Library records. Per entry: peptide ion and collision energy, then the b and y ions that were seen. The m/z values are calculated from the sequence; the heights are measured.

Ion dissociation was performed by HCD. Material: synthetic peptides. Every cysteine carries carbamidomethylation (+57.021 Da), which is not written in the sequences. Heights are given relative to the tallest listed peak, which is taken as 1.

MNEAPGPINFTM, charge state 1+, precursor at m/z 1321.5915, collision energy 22
1. 722.354,0.060 = y6
2. 779.376,0.010 = y7
3. 810.381,0.100 = b8
4. 876.428,1.000 = y8
5. 924.424,0.040 = b9
6. 947.466,0.110 = y9
7. 1071.493,0.100 = b10
8. 1076.508,0.020 = y10
9. 1172.541,0.060 = b11

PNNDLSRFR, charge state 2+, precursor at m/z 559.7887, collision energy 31
1. 175.119,0.750 = y1
2. 212.103,0.620 = b2
3. 322.187,0.300 = y2
4. 326.146,0.170 = b3
5. 339.706,1.000 = y5(2+)
6. 397.219,0.120 = y6(2+)
7. 441.173,0.780 = b4
8. 454.241,0.240 = y7(2+)
9. 478.288,0.040 = y3
10. 511.262,0.640 = y8(2+)
11. 554.257,0.040 = b5
12. 565.320,0.140 = y4
13. 678.405,0.650 = y5
14. 793.432,0.040 = y6
15. 797.390,0.260 = b7
16. 907.474,0.200 = y7
17. 944.458,0.280 = b8
18. 1021.517,0.150 = y8

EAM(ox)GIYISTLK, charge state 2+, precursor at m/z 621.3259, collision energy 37
1. 147.113,0.391 = y1
2. 201.087,0.141 = b2
3. 260.197,0.359 = y2
4. 348.122,0.094 = b3
5. 361.245,0.328 = y3
6. 405.144,0.047 = b4
7. 448.277,0.922 = y4
8. 561.361,0.375 = y5
9. 724.424,1.000 = y6
10. 837.508,0.109 = y7
11. 894.529,0.375 = y8
12. 1041.565,0.016 = y9

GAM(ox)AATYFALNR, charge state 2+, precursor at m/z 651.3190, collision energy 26
1. 175.119,0.030 = y1
2. 276.101,0.370 = b3
3. 289.162,0.120 = y2
4. 347.138,0.240 = b4
5. 402.246,0.110 = y3
6. 418.175,0.300 = b5
7. 473.283,0.170 = y4
8. 519.223,0.110 = b6
9. 587.290,0.200 = y10(2+)
10. 620.352,0.360 = y5
11. 622.808,0.010 = y11(2+)
12. 682.286,0.040 = b7
13. 783.415,0.460 = y6
14. 829.355,0.020 = b8
15. 884.462,1.000 = y7
16. 900.392,0.030 = b9
17. 955.500,0.560 = y8
18. 1013.476,0.010 = b10
19. 1026.537,0.510 = y9
20. 1173.572,0.010 = y10